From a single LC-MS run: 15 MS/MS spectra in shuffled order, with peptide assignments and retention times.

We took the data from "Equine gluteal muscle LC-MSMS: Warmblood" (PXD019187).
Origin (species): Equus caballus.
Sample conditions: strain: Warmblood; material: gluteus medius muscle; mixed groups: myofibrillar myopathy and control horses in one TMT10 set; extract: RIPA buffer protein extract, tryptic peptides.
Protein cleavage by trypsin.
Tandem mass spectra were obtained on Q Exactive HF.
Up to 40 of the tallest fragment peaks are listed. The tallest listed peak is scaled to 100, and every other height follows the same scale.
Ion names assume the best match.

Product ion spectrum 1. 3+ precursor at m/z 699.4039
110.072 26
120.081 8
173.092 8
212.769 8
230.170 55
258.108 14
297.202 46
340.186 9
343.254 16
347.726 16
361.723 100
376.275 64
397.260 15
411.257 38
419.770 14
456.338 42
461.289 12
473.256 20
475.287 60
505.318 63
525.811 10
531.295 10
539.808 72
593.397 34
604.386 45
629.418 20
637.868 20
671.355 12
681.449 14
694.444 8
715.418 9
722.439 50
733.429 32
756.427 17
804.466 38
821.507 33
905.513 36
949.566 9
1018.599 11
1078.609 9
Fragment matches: 376.275 y1 +K(+229.16), 505.318 y2 +E, 604.386 y3 +V, 733.429 y4 +E, 804.466 y5 +A, 905.513 y6 +T, 1018.599 y7 +L, 343.254 b1 +(+229.16)-L, 456.338 b2 +L, 593.397 b3 +H, 297.202 b3 2+, 722.439 b4 +E, 361.723 b4 2+, 821.507 b5 +V, 411.257 b5 2+, 949.566 b6 +Q, 475.287 b6 2+, 1078.609 b7 +E, 539.808 b7 2+, 715.418 y4-H2O, 531.295 b7-NH3 2+, 637.868 b9-H2O 2+, 694.444 a4, 173.092 int. TA, 258.108 int. QE, 110.072 Imm-H, 230.170 tag ion
Best candidate: (+229.16)-LLHEVQELTAEVEK(+229.16) (confidence 99%)
Recorded at 86.0 min

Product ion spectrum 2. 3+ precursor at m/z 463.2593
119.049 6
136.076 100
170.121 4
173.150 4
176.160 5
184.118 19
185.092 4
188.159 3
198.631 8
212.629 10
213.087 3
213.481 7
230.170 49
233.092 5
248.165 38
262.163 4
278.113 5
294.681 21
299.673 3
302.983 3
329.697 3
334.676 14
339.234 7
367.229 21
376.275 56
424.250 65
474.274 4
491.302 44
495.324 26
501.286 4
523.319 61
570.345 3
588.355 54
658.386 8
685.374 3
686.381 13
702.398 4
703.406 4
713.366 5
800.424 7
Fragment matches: 376.275 y1 +K(+229.16), 491.302 y2 +D, 588.355 y3 +P, 294.681 y3 2+, 702.398 y4 +N, 367.229 b1 +(+229.16)-H, 184.118 b1 2+, 424.250 b2 +G, 212.629 b2 2+, 523.319 b3 +V, 262.163 b3 2+, 686.381 b4 +Y, 800.424 b5 +N, 474.274 y2-NH3, 570.345 y3-H2O, 685.374 y4-NH3, 339.234 a1, 495.324 a3, 658.386 a4, 185.092 int. PD-CO, 213.087 int. PD, 278.113 int. YN, 136.076 Imm-Y, 230.170 tag ion
Best candidate: (+229.16)-HGVYNPDK(+229.16) (confidence 99%)
Recorded at 29.4 min

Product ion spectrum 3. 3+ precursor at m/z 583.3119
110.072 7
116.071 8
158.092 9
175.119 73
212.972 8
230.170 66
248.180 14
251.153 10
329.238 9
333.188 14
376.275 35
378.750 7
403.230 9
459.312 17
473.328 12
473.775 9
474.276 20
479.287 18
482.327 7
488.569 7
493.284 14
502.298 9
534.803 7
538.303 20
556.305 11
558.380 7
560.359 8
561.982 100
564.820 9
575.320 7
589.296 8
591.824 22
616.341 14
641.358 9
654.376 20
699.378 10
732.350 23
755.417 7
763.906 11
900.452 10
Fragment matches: 175.119 y1 +R, 403.230 y3 +ID, 502.298 y4 +V, 616.341 y5 +N, 251.153 b2 2+ +(+229.16)-DR, 493.284 b7 2+, 158.092 y1-NH3, 699.378 y6-CH4SO, 900.452 y8-CH4SO, 654.376 b4-NH3, 561.982 prec-CH4SO 3+, 230.170 tag ion
Best candidate: (+229.16)-DRVALSNM(+15.99)NVIDR (confidence 99%)
Recorded at 41.7 min

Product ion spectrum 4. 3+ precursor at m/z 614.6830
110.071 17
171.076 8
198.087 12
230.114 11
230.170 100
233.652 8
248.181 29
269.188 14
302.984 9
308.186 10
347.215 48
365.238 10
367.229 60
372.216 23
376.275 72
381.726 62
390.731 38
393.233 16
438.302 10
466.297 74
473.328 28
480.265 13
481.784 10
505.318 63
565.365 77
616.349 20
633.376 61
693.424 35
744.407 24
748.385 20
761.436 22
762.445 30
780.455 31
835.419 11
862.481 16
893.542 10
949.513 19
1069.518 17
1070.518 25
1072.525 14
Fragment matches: 376.275 y1 +K(+229.16), 505.318 y2 +E, 633.376 y3 +Q, 761.436 y4 +Q, 862.481 y5 +T, 949.513 y6 +S, 367.229 b1 +(+229.16)-H, 466.297 b2 +V, 233.652 b2 2+, 565.365 b3 +V, 693.424 b4 +Q, 347.215 b4 2+, 780.455 b5 +S, 390.731 b5 2+, 893.542 b6 +L, 616.349 y3-NH3, 308.186 y3-H2O 2+, 744.407 y4-NH3, 372.216 y4-H2O 2+, 762.445 b5-H2O, 381.726 b5-H2O 2+, 481.784 b7-H2O 2+, 438.302 a2, 230.114 int. TQ, 110.071 Imm-H, 230.170 tag ion
Best candidate: (+229.16)-HVVQSLSTQQEK(+229.16) (confidence 99%)
Recorded at 39.6 min

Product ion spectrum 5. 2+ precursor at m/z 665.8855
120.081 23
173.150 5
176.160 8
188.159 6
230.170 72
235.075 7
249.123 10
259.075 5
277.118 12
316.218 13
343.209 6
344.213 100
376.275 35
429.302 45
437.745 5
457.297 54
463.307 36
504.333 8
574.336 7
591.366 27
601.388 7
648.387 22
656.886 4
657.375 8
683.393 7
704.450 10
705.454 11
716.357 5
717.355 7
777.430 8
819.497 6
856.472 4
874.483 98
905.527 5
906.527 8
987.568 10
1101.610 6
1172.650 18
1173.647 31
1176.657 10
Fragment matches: 376.275 y1 +K(+229.16), 504.333 y2 +Q, 591.366 y3 +S, 648.387 y4 +G, 777.430 y5 +E, 874.483 y6 +P, 437.745 y6 2+, 987.568 y7 +I, 344.213 b1 +(+229.16)-N, 457.297 b2 +I, 683.393 b4 +PE, 574.336 y3-NH3, 856.472 y6-H2O, 316.218 a1, 429.302 a2, 656.886 prec-H2O 2+, 657.375 prec-NH3 2+, 230.170 tag ion
Best candidate: (+229.16)-NIPEGSQK(+229.16) (confidence 99%)
Recorded at 36.7 min

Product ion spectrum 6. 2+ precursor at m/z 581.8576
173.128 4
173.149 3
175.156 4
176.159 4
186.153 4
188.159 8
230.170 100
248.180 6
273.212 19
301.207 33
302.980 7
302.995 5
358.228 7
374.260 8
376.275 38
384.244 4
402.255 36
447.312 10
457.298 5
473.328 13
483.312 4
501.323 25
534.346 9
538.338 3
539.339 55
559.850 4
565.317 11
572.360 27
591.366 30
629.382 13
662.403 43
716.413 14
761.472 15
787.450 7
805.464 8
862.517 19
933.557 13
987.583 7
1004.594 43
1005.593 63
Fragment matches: 376.275 y1 +K(+229.16), 447.312 y2 +A, 534.346 y3 +S, 591.366 y4 +G, 662.403 y5 +A, 761.472 y6 +V, 862.517 y7 +T, 301.207 b1 +(+229.16)-A, 402.255 b2 +T, 501.323 b3 +V, 572.360 b4 +A, 629.382 b5 +G, 716.413 b6 +S, 787.450 b7 +A, 384.244 b2-H2O, 483.312 b3-H2O, 273.212 a1, 374.260 a2, 473.328 a3, 230.170 tag ion
Best candidate: (+229.16)-ATVAGSAK(+229.16) (confidence 99%)
Recorded at 32.2 min

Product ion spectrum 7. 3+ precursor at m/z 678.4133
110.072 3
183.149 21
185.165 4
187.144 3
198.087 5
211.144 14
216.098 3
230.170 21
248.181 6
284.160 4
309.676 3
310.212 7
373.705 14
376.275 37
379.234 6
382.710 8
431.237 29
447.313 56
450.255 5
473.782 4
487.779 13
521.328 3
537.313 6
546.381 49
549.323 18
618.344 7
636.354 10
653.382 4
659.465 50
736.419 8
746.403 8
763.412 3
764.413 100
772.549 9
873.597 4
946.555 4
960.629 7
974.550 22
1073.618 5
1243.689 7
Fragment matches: 376.275 y1 +K(+229.16), 447.313 y2 +A, 546.381 y3 +V, 659.465 y4 +I, 772.549 y5 +I, 873.597 y6 +T, 960.629 y7 +S, 450.255 b2 +(+229.16)-YG, 549.323 b3 +V, 636.354 b4 +S, 764.413 b5 +Q, 974.550 b7 +PL, 1073.618 b8 +V, 618.344 b4-H2O, 746.403 b5-H2O, 1243.689 b10-H2O, 521.328 a3, 736.419 a5, 946.555 a7, 183.149 int. PL-CO, 198.087 int. SQ-H2O, 211.144 int. PL, 216.098 int. SQ, 310.212 int. PLV, 230.170 tag ion
Best candidate: (+229.16)-YGVSQPLVSTIIVAK(+229.16) (confidence 99%)
Recorded at 79.7 min

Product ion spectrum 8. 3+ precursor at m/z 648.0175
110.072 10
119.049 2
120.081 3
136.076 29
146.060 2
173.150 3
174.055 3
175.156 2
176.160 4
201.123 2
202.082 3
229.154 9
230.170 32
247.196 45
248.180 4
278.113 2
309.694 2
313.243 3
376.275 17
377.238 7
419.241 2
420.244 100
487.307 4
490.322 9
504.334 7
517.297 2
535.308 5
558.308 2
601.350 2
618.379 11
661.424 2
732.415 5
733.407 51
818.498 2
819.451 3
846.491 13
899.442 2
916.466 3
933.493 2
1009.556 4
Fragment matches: 376.275 y1 +K(+229.16), 504.334 y2 +Q, 309.694 y3 2+ +N, 732.415 y4 +N, 819.451 y5 +S, 933.493 y6 +N, 377.238 b1 +(+229.16)-F, 490.322 b2 +L, 618.379 b3 +Q, 733.407 b4 +D, 846.491 b5 +I, 1009.556 b6 +Y, 487.307 y2-NH3, 916.466 y6-NH3, 601.350 b3-NH3, 818.498 a5, 202.082 int. NS, 278.113 int. YN, 120.081 Imm-F, 136.076 Imm-Y, 230.170 tag ion
Best candidate: (+229.16)-FLQDIYNSNNQK(+229.16) (confidence 99%)
Recorded at 72.6 min

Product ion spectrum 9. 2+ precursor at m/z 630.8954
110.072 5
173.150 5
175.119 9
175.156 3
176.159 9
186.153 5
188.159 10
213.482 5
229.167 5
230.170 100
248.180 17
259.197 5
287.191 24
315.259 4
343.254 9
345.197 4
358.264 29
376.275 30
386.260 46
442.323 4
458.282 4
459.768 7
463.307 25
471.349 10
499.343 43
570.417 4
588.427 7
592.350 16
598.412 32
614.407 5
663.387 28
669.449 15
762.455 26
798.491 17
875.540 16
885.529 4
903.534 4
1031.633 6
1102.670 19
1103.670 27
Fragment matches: 376.275 y1 +K(+229.16), 463.307 y2 +S, 592.350 y3 +E, 663.387 y4 +A, 762.455 y5 +V, 875.540 y6 +I, 287.191 b1 +(+229.16)-G, 386.260 b2 +V, 499.343 b3 +I, 598.412 b4 +V, 669.449 b5 +A, 798.491 b6 +E, 885.529 b7 +S, 259.197 a1, 358.264 a2, 471.349 a3, 570.417 a4, 230.170 tag ion
Best candidate: (+229.16)-GVIVAESK(+229.16) (confidence 99%)
Recorded at 46.0 min

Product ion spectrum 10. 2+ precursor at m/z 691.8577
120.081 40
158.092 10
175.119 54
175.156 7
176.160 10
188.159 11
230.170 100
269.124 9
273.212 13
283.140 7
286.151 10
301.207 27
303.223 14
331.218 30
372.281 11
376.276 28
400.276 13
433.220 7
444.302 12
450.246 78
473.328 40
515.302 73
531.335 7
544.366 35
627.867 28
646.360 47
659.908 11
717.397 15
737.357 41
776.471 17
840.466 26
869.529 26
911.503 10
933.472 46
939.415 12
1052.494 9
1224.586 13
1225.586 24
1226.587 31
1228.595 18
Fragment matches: 175.119 y1 +R, 450.246 y3 +FQ, 737.357 y6 +ATD, 939.415 y8 +SD, 1052.494 y9 +L, 331.218 b1 +(+229.16)-T, 444.302 b2 +L, 531.335 b3 +S, 646.360 b4 +D, 717.397 b5 +A, 933.472 b7 +TD, 158.092 y1-NH3, 286.151 y2-NH3, 433.220 y3-NH3, 303.223 a1, 120.081 Imm-F, 230.170 tag ion
Best candidate: (+229.16)-TLSDATDFQR (confidence 99%)
Another precursor seems to contribute: (+229.16)-AVDPIDAPK(+229.16) [z=2] - 376.276 y1, 400.276 b2, 473.328 y2, 515.302 b3, 544.366 y3, 840.466 b6, 869.529 y6, 911.503 b7
Recorded at 51.9 min

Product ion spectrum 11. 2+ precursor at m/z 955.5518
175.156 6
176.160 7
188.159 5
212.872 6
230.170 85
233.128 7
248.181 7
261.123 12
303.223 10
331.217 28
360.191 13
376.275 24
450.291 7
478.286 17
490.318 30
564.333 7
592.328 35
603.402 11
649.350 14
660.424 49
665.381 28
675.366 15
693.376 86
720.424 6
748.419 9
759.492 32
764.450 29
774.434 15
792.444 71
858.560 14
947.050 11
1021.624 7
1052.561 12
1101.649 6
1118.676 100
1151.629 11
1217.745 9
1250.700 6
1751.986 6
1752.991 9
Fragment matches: 376.275 y1 +K(+229.16), 490.318 y2 +N, 603.402 y3 +L, 660.424 y4 +G, 759.492 y5 +V, 858.560 y6 +V, 1021.624 y7 +Y, 1118.676 y8 +P, 1217.745 y9 +V, 331.217 b1 +(+229.16)-T, 478.286 b2 +F, 592.328 b3 +N, 693.376 b4 +T, 792.444 b5 +V, 1052.561 b7 +PY, 1151.629 b8 +V, 1250.700 b9 +V, 1101.649 y8-NH3, 675.366 b4-H2O, 774.434 b5-H2O, 303.223 a1, 450.291 a2, 564.333 a3, 665.381 a4, 764.450 a5, 947.050 prec-NH3 2+, 233.128 int. PY-CO, 261.123 int. PY, 360.191 int. VPY, 230.170 tag ion
Best candidate: (+229.16)-TFNTVPYVVGLNK(+229.16) (confidence 99%)
Recorded at 76.6 min

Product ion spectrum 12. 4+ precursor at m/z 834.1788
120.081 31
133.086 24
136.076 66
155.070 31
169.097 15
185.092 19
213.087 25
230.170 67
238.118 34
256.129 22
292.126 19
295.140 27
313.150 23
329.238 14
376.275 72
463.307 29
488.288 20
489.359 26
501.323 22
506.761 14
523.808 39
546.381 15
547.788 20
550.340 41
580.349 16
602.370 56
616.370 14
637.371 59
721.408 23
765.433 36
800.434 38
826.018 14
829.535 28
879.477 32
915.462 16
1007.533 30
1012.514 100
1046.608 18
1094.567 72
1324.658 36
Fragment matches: 376.275 y1 +K(+229.16), 463.307 y2 +S, 550.340 y3 +S, 637.371 y4 +S, 800.434 y5 +Y, 915.462 y6 +D, 1012.514 y7 +P, 506.761 y7 2+, 1324.658 y10 +PSQ, 329.238 b1 +(+229.16)-V, 501.323 b3 +TA, 602.370 b4 +T, 765.433 b5 +Y, 879.477 b6 +N, 1007.533 b7 +Q, 1094.567 b8 +S, 169.097 int. PA, 185.092 int. SP, 213.087 int. PD, 238.118 int. SPA-H2O, 256.129 int. SPA, 295.140 int. QSP-H2O, 313.150 int. QSP, 120.081 Imm-F, 136.076 Imm-Y, 230.170 tag ion
Best candidate: (+229.16)-VTATYNQSPASFLSSILPSQPDYSSSK(+229.16) (confidence 99%)
Recorded at 94.0 min

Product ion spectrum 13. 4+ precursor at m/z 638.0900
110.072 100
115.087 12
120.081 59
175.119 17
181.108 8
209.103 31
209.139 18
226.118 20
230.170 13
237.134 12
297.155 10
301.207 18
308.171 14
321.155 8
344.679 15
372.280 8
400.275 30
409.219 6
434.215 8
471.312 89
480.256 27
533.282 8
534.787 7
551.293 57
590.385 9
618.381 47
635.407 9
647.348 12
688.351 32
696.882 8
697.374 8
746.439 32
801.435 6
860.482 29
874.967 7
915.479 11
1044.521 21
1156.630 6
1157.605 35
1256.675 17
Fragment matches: 175.119 y1 +R, 409.219 y3 +AY, 480.256 y4 +A, 551.293 y5 +A, 688.351 y6 +H, 344.679 y6 2+, 801.435 y7 +L, 915.479 y8 +N, 1044.521 y9 +E, 1157.605 y10 +I, 1256.675 y11 +V, 697.374 y12 2+ +H, 301.207 b1 +(+229.16)-A, 400.275 b2 +V, 471.312 b3 +A, 618.381 b4 +F, 746.439 b5 +Q, 860.482 b6 +N, 1156.630 b9 +PQA, 647.348 b10 2+ +H, 696.882 b11 2+ +V, 874.967 b14 2+ +IEN, 321.155 y2-NH3, 372.280 a2, 590.385 a4, 181.108 int. AH-CO, 209.103 int. AH, 209.139 int. HV-CO, 226.118 int. PQ, 237.134 int. HV, 297.155 int. PQA, 308.171 int. AHV, 434.215 int. PQAH, 533.282 int. PQAHV, 110.072 Imm-H, 120.081 Imm-F, 230.170 tag ion
Best candidate: (+229.16)-AVAFQNPQAHVIENLHAAAYR (confidence 99%)
Recorded at 60.0 min

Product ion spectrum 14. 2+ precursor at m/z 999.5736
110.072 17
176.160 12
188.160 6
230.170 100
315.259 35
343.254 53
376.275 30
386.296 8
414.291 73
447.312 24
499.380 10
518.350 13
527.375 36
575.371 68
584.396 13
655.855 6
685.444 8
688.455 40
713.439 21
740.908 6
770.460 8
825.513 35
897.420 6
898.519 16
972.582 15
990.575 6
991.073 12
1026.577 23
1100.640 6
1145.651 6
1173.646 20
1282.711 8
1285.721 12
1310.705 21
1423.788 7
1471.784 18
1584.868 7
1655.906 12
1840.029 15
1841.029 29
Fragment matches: 376.275 y1 +K(+229.16), 447.312 y2 +A, 518.350 y3 +A, 575.371 y4 +G, 688.455 y5 +L, 825.513 y6 +H, 972.582 y7 +F, 1100.640 y8 +Q, 1285.721 y10 +GQ, 1471.784 y12 +GE, 1584.868 y13 +I, 1655.906 y14 +A, 343.254 b1 +(+229.16)-I, 414.291 b2 +A, 527.375 b3 +I, 584.396 b4 +G, 713.439 b5 +E, 770.460 b6 +G, 898.519 b7 +Q, 1026.577 b8 +Q, 1173.646 b9 +F, 1310.705 b10 +H, 655.855 b10 2+, 1423.788 b11 +L, 740.908 b12 2+ +G, 315.259 a1, 386.296 a2, 499.380 a3, 685.444 a5, 1145.651 a9, 1282.711 a10, 990.575 prec-H2O 2+, 991.073 prec-NH3 2+, 110.072 Imm-H, 230.170 tag ion
Best candidate: (+229.16)-IAIGEGQQFHLGAAK(+229.16) (confidence 99%)
Recorded at 61.5 min

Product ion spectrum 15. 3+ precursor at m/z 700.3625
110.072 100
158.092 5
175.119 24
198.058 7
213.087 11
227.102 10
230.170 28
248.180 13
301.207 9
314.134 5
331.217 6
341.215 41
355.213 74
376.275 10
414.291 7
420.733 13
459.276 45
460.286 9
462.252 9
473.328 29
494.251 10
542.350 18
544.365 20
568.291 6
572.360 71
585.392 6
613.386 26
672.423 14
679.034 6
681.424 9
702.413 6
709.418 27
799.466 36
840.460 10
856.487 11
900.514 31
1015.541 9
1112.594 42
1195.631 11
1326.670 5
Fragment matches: 175.119 y1 +R, 460.286 y4 +TLA, 702.413 y6 +EI, 799.466 y7 +P, 900.514 y8 +T, 1015.541 y9 +D, 1112.594 y10 +P, 331.217 b1 +(+229.16)-T, 459.276 b2 +Q, 572.360 b3 +I, 709.418 b4 +H, 355.213 b4 2+, 840.460 b5 +M, 420.733 b5 2+, 494.251 b6 2+ +M(+15.99), 158.092 y1-NH3, 1195.631 y11-CH4SO, 1326.670 y12-CH4SO, 544.365 a3, 681.424 a4, 679.034 prec-CH4SO 3+, 213.087 int. PD, 227.102 int. PE, 314.134 int. PDT, 110.072 Imm-H, 230.170 tag ion
Best candidate: (+229.16)-TQIHMM(+15.99)PDTPEITLAR (confidence 99%)
Recorded at 57.2 min